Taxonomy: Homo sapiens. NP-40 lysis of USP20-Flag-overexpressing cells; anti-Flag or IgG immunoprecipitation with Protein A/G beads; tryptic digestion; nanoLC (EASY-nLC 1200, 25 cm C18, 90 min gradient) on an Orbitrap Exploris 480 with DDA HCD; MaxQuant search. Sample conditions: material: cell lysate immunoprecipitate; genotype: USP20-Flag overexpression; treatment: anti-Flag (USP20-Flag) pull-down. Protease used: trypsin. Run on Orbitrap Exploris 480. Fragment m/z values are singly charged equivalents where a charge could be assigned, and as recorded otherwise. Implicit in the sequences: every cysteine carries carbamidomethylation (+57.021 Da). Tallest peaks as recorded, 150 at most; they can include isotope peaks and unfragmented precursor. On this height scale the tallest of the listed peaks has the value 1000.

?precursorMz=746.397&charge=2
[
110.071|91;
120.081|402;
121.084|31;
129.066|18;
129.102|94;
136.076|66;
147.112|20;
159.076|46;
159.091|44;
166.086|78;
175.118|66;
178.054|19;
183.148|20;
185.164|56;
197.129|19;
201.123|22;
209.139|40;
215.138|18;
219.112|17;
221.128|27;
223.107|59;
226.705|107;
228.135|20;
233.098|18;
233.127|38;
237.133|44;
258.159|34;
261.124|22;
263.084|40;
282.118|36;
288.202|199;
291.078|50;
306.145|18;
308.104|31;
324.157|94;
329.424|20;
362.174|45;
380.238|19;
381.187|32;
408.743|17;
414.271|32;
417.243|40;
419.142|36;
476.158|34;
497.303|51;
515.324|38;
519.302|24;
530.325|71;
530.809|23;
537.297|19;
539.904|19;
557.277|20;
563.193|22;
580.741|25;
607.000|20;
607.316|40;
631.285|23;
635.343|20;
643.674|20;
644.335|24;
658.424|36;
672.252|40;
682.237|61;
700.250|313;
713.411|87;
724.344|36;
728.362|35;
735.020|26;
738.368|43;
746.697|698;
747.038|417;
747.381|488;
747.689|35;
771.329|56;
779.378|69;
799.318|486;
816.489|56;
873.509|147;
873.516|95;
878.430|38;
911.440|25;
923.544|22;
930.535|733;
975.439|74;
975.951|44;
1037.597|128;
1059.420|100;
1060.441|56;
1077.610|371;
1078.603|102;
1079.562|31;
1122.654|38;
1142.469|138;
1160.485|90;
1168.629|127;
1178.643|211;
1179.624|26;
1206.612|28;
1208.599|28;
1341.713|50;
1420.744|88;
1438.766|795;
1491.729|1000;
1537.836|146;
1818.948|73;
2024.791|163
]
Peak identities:
y1: 166.086
y2: 223.107
y3: 324.157
y8: 779.378
b4: 414.271
b5: 515.324
b7: 713.411
b9: 923.544
b11: 1037.597
b11 2+: 519.302
b12: 1168.629
b13 2+: 635.343
y3-H2O: 306.145
b5-H2O: 497.303
imm. F: 120.081
imm. F isotope: 121.084
Assignment: KLTATPTPLGGMTGF (confidence 90%)
PTMs: none
Formula: C67H110N16O20S
Backbone bonds with an ion: 8 of 14
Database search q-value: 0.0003
Protein match: Splicing factor 3B subunit 1 (SF3B1, O75533)
Protein's organism: Homo sapiens
Termini: one end was not made by the enzyme